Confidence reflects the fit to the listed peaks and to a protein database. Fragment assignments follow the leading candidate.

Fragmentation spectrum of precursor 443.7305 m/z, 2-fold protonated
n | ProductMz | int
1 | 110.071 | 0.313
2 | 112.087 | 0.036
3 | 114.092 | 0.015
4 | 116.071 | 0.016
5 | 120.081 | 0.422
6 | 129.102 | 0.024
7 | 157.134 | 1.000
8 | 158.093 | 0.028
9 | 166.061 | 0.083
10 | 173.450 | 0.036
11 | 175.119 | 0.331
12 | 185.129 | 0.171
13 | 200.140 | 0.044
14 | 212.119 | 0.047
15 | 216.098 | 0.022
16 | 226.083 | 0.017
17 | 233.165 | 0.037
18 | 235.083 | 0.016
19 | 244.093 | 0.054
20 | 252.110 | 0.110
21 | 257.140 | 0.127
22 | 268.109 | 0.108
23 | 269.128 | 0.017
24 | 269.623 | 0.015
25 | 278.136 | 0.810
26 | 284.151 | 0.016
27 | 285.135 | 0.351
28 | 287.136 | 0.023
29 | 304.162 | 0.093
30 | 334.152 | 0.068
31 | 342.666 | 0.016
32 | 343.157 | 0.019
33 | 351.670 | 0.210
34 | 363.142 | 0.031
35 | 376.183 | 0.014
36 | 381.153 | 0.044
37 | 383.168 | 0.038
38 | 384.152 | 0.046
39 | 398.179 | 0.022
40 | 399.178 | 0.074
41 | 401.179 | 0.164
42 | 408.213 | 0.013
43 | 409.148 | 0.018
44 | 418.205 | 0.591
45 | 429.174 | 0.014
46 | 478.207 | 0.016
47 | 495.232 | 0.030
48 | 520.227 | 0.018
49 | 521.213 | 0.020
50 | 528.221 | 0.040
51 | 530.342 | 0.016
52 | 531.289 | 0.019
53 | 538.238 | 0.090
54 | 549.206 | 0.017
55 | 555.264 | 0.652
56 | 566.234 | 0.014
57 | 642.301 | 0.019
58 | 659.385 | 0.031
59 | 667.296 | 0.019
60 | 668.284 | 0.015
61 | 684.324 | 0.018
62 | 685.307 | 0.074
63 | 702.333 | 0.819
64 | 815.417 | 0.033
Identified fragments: y1 +R at 175.119, y2 +E at 304.162, y3 +N at 418.205, y4 +H at 555.264, y4++ at 278.136, y5 +F at 702.333, y5++ at 351.670, y6 +I at 815.417, y6++ at 408.213, b2 +AI at 185.129, y1-NH3 at 158.093, y2-NH3 at 287.136, y3-NH3 at 401.179, y4-NH3 at 538.238, y4-H2O++ at 269.128, y4-NH3++ at 269.623, y5-H2O at 684.324, y5-NH3 at 685.307, y5-H2O++ at 342.666, y5-NH3++ at 343.157, a2 at 157.134, internal NE-CO at 216.098, internal NE-H2O at 226.083, internal NE at 244.093, internal HN at 252.110, internal FH-CO at 257.140, internal FH at 285.135, internal HNE-H2O at 363.142, internal HNE at 381.153, internal FHN at 399.178, internal FHNE at 528.221, H immonium at 110.071, R-NH3 immonium at 112.087, F immonium at 120.081
Ranked matches:
1. AIFHNER | confident
Modified residues: none
Calculated mass: 885.4457 Da
Share of listed intensity explained: 88%
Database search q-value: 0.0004
Protein match: L-lactate dehydrogenase (ldh, Q8RED8)
Taxon: Fusobacterium nucleatum
Observed mass: 885.446 Da
Order taken from the database: none

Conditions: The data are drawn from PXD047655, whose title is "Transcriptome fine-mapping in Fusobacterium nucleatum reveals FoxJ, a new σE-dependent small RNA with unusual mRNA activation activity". Taxonomy: Fusobacterium nucleatum subsp. nucleatum ATCC 23726. Recorded for this sample: strain: ATCC 23726; material: cells; genome: NZ_CP028109.1. Digestion of the proteins employed trypsin. The instrument was Orbitrap Fusion, and the fragmentation method was HCD.